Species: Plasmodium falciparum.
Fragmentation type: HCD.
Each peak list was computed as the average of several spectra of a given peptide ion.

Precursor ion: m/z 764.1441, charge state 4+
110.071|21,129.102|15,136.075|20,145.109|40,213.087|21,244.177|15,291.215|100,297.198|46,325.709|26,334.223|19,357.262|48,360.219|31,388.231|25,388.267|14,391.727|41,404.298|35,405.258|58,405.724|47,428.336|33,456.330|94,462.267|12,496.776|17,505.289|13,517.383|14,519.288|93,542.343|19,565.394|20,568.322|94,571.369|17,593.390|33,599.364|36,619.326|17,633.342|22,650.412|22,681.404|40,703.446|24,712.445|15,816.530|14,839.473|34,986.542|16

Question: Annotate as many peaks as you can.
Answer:
ion	m/z
imm(H)	110.071
imm(Y)	136.075
tag ion	145.109
b1+	244.177
y1+	291.215
b4++	297.198
b5++	325.709
b2+	357.262
y2-NH3+	388.231
y2+	405.258
b6++	405.724
a3+	428.336
b3+	456.330
b7++	462.267
b8++	519.288
a4+	565.394
y3+	568.322
b4+	593.390
y9++	619.326
b10++	633.342
b5+	650.412
y4+	681.404
y6+	839.473
y7+	986.542

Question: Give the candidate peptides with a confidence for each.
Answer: [iTRAQ4plex]-VLVHGC[Carbamidomethyl]LNVEEQFFHNFSALYNK[iTRAQ4plex] (confidence 99%)

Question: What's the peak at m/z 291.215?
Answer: The peak at m/z 291.215 belongs to y1+, i.e. the last residue (K), charge 1+.